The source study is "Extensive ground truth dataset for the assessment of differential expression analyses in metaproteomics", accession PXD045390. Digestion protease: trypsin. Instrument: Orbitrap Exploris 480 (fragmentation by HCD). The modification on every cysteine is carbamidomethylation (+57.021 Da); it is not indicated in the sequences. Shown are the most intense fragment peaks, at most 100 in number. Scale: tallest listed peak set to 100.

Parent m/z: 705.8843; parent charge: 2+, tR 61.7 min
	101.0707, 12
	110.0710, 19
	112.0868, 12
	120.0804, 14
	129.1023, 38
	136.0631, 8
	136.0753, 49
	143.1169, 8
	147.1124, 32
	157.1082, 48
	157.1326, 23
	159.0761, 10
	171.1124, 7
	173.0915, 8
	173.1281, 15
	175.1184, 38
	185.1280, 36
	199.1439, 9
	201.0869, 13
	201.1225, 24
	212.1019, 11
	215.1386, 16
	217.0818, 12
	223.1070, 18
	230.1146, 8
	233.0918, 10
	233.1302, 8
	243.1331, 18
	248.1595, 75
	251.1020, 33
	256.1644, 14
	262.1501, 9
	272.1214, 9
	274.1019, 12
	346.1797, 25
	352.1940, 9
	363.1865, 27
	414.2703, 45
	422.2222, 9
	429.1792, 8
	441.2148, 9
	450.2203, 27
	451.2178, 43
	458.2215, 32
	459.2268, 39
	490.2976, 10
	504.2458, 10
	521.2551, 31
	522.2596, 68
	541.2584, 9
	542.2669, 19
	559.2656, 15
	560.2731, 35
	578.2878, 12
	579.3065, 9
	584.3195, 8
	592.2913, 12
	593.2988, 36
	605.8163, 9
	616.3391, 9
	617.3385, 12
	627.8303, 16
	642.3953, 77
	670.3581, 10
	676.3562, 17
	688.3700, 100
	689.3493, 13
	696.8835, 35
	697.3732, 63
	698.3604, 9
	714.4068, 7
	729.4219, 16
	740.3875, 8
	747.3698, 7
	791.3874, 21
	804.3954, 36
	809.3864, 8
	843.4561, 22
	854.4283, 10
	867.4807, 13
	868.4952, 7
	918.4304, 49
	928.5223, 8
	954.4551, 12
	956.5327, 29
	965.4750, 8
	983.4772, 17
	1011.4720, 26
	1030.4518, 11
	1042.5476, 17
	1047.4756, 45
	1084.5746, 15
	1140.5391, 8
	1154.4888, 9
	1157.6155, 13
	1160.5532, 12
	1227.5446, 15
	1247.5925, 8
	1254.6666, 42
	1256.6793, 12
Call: RPPPVAFYGGPPR [0.90]
Monoisotopic mass: 1409.7568 Da
Error: -2.0 ppm
Cleavages seen: 5 of 12
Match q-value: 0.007
Assignments:
- 112.0868: imm R-17
- 120.0804: imm F
- 136.0753: imm Y
- 157.1082: y1-18
- 175.1184: y1
- 352.1940: y3-17
- 522.2596: y10-17(2+)
- 579.3065: y11(2+)
- 627.8303: y12(2+)
- 696.8835: prec-18(2+)
- 697.3732: prec-17(2+)
- 928.5223: b8
- 1042.5476: b10
- 1157.6155: y11
- 1254.6666: y12
Likely also present: YSIENGGM[+15.9949]EPGLK, 2+, precursor 705.83. Ions: y1 147.1124, b2 251.1020, y4 414.2703, y7 747.3698, y8 804.3954, y9 918.4304, y10 1047.4756, y12 1247.5925